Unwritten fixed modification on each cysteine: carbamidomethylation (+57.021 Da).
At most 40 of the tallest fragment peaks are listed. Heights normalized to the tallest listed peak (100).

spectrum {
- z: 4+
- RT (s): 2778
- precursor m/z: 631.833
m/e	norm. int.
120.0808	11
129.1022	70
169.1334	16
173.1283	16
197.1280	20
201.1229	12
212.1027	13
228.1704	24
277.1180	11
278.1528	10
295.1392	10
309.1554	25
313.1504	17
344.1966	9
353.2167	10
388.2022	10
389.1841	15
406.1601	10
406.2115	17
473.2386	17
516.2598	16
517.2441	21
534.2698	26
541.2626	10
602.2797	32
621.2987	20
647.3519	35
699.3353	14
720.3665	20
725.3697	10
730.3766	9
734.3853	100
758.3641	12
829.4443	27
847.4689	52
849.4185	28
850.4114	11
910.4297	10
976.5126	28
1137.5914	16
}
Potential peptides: {"VKPVFEEPPNPTNVEISLQQMK": "very strong, 99%"}
Modified residues: none; Formula: C113H182N28O35S; Calculated monoisotopic mass: 2523.3043 Da; Explained intensity: 88%; Protein match: Tropomodulin-2 (TMOD2, Q9NZR1); Protein positions: 172-193; Protein's organism: Homo sapiens; Precursor neutral mass: 2523.303 Da; Order not fixed by the main ion series: V1-K2, P3-E7, P8-N10, P11-N13, M21-K22
Assigned peaks:
120.08: imm. F
129.10: y1-H2O
169.13: internal PV-CO
173.13: internal IS-CO
197.13: internal PV
201.12: internal IS
212.10: internal PN
228.17: b2
277.12: internal FE
278.15: y2
295.14: internal NPT-H2O
309.16: internal PPN
313.15: internal NPT
344.20: internal PVF
388.20: y3-H2O
389.18: y3-NH3
406.16: internal FEE
406.21: y3
473.24: internal PVFE
516.26: y4-H2O
517.24: y4-NH3
534.27: y4
541.26: internal PTNVE
602.28: internal PVFEE
621.30: internal PPNPTN
647.35: y5
699.34: internal PVFEEP
725.37: b13 2+
734.39: y6
829.44: b7
847.47: y7
976.51: y8
1137.59: b10

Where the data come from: Taxonomy: Homo sapiens. Proteolysis was carried out with trypsin. These are HCD spectra.